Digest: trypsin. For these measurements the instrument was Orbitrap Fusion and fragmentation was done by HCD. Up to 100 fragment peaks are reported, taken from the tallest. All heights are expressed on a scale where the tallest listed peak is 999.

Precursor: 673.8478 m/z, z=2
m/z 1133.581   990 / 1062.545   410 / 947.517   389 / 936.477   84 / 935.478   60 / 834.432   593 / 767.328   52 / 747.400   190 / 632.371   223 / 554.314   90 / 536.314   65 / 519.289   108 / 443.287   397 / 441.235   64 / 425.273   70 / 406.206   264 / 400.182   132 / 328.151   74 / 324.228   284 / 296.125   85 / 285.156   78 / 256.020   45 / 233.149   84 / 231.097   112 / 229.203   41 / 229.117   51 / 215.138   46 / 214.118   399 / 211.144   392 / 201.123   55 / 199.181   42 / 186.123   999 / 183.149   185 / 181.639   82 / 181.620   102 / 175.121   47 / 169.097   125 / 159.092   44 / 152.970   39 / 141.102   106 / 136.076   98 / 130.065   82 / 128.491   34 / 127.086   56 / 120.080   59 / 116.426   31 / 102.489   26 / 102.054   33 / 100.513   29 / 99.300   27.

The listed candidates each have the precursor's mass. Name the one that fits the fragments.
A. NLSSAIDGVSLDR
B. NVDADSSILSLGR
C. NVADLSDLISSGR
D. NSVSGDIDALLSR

C = NVADLSDLISSGR. Matched b and y ions per candidate: 1 for A, 5 for B, 12 for C and 1 for D.

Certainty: 99%
Ions assigned:
y1	175.121
y4	406.206
y5	519.289
y6	632.371
y7	747.400
y8	834.432
y9	947.517
y10	1062.545
y11	1133.581
b2	214.118
b3	285.156
b4	400.182
a2	186.123
internal LS	201.123
internal DL	229.117